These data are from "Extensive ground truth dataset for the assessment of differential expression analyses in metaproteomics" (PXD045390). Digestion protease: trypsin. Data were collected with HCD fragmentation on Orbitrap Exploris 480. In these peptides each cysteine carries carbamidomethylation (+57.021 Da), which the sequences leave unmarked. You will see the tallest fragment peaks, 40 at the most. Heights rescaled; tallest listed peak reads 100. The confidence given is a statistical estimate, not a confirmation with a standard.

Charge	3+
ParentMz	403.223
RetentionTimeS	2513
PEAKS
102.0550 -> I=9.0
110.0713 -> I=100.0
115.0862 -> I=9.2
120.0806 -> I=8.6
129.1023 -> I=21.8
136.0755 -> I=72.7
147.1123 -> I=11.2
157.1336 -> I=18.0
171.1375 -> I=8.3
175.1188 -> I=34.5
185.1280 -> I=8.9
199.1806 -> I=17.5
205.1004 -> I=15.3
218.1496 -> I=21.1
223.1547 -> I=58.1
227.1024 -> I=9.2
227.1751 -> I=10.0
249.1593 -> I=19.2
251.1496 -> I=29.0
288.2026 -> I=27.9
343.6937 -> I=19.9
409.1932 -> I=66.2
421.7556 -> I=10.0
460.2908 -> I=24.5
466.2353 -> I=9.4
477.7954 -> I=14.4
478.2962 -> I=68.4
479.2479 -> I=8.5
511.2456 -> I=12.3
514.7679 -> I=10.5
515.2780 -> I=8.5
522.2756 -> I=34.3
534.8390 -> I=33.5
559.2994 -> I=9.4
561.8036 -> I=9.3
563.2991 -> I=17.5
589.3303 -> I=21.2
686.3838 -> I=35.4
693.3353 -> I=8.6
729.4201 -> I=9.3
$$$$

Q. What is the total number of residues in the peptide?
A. 10 residues.

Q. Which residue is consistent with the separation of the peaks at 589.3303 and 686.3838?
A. Observed 97.0535, residue mass 97.0528, matched to proline (P).

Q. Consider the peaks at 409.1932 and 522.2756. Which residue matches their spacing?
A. A difference of 113.0824 is observed; it matches leucine or isoleucine (L/I), residue mass 113.0841.

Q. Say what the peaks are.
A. {"y1": 175.1188, "y4": 460.2908, "y5": 589.3303, "y6": 686.3838, "y6^2": 343.6937, "b3": 409.1932, "b3^2": 205.1004, "b4": 522.2756, "immonium E": 102.0550, "immonium H": 110.0713}

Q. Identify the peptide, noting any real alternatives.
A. RHDIPETLAR (confidence 0.99)

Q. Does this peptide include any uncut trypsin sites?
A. The count is 1, after R1.

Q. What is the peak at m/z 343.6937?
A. Assignment for m/z 343.6937: y6^2, i.e. the last 6 residues (PETLAR), charge 2+.

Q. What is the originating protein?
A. Acetyl-coenzyme A carboxylase carboxyl transferase subunit beta (accD, Q1MND4, Rhizobium johnstonii), residues 265 to 274 (shared; other genes: 1).